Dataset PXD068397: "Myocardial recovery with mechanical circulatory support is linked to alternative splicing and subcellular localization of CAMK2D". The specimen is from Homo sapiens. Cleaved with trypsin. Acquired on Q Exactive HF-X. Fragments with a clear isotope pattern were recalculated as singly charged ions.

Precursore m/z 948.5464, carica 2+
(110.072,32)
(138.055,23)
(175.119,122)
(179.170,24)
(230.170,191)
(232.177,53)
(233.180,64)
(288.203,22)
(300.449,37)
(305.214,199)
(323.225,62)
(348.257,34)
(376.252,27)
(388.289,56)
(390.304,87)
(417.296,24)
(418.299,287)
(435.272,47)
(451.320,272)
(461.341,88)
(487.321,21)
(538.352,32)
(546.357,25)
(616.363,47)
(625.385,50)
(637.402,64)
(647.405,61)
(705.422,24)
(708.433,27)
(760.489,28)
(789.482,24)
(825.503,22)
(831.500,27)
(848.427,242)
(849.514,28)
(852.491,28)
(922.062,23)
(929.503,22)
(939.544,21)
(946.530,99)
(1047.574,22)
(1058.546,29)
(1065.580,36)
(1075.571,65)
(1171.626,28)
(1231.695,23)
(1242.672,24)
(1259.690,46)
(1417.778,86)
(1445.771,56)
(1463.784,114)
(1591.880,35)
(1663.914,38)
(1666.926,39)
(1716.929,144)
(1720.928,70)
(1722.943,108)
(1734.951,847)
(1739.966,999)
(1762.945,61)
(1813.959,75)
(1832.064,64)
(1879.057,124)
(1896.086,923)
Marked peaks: 451.320 y1+ +K[TMTpro]; 637.402 y2+ +W; 708.433 y3+ +A; 1065.580 y6+ +DEL; 418.299 b1+ +[TMTpro]-I; 546.357 b2+ +Q; 831.500 b4+ +ER; 946.530 b5+ +D; 1075.571 b6+ +E; 1259.690 b8+ +LA; 1445.771 b9+ +W; 1047.574 y6-H2O+; 929.503 b5-NH3+; 1058.546 b6-NH3+; 1171.626 b7-NH3+; 1242.672 b8-NH3+; 390.304 a1+; 647.405 a3+; 1231.695 a8+; 1417.778 a9+; 939.544 parent-H2O++; 1896.086 parent+; 305.214 cleaved tag
Proposed peptide: [TMTpro]-IQERDELAWK[TMTpro] [near certain]
Modified residues: a TMTpro tag on the N-terminus and a TMTpro tag on K10
Error: +1.1 ppm
Backbone bonds with an ion: 8 of 9
Organism: Homo sapiens
Neutral mass: 1895.078 Da
Order taken from the database: E3-R4